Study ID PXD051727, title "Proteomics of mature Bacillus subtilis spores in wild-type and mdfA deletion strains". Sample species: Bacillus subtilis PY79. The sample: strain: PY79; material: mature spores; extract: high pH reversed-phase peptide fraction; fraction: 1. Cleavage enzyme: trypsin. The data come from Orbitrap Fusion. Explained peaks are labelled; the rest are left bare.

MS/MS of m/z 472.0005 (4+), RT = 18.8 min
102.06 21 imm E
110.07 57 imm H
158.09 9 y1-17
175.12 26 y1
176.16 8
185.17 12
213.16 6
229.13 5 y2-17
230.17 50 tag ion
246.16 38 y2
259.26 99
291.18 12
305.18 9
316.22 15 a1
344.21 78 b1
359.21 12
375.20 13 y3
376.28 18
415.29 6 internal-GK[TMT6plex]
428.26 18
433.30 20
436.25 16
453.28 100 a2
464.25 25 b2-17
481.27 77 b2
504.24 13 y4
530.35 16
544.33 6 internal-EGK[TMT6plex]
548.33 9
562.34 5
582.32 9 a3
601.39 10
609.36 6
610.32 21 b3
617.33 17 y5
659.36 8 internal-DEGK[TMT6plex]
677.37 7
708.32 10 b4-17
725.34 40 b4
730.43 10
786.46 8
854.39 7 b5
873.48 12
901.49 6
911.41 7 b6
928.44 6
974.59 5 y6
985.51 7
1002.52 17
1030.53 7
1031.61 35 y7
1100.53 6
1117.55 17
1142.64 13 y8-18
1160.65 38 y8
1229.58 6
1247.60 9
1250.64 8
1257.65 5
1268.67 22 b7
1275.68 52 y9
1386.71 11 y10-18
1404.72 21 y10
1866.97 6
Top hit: [TMT6plex]-NHEDEGK[TMT6plex]LEEAR
Conf.: 0.99
Molecular formula: C73[13C]8H131N21[15N]2O28
Monoisotopic mass: 1883.9743 Da
Error: -0.7 ppm
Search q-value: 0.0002
From protein: Serine hydroxymethyltransferase (glyA, P39148)
Location: 386-397
Measured neutral mass: 1883.973 Da
Residues the ladder does not order: none